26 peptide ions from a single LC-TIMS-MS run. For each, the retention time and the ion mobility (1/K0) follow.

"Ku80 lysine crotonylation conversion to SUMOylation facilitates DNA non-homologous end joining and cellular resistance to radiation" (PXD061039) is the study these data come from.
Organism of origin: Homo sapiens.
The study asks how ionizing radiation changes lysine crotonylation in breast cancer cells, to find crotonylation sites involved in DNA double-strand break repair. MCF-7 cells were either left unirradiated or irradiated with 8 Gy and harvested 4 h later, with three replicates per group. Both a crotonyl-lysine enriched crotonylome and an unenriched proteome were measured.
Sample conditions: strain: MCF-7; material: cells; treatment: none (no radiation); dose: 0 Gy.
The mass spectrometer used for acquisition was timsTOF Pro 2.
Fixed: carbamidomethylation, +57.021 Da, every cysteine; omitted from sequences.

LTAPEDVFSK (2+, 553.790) RT 31.6 min; 1/K0 = 0.871
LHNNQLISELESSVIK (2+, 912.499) RT 56.9 min; 1/K0 = 1.154
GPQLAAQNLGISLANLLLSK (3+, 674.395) RT 85.6 min; 1/K0 = 0.970
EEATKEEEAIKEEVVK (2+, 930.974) RT 20.3 min; 1/K0 = 1.132
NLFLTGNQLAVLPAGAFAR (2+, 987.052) RT 78.6 min; 1/K0 = 1.192
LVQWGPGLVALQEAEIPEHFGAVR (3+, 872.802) RT 77.6 min; 1/K0 = 0.999
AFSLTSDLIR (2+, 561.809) RT 50.8 min; 1/K0 = 0.918
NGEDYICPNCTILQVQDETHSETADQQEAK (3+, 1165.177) RT 45.7 min; 1/K0 = 1.091
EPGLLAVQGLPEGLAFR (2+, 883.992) RT 76.6 min; 1/K0 = 1.127
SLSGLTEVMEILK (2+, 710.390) RT 79.5 min; 1/K0 = 1.014
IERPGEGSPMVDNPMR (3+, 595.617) RT 22.1 min; 1/K0 = 0.787
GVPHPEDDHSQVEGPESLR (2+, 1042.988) RT 15.3 min; 1/K0 = 1.153
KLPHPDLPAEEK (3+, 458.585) RT 12.0 min; 1/K0 = 0.846
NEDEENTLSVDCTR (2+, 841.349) RT 15.1 min; 1/K0 = 1.042
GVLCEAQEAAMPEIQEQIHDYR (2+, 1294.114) RT 53.8 min; 1/K0 = 1.326
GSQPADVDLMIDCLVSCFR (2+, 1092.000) RT 85.4 min; 1/K0 = 1.232
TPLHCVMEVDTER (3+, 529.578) RT 22.9 min; 1/K0 = 0.803
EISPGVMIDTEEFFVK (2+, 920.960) RT 76.6 min; 1/K0 = 1.156
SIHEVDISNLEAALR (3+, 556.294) RT 54.4 min; 1/K0 = 0.820
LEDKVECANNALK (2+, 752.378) RT 10.6 min; 1/K0 = 1.022
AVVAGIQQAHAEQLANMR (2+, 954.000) RT 29.0 min; 1/K0 = 1.211
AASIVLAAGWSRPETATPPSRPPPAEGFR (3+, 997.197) RT 44.8 min; 1/K0 = 1.165
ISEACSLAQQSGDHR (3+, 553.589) RT 8.0 min; 1/K0 = 0.837
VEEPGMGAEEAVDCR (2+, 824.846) RT 21.5 min; 1/K0 = 1.063
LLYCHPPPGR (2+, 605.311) RT 9.0 min; 1/K0 = 0.944
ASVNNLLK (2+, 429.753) RT 46.2 min; 1/K0 = 0.789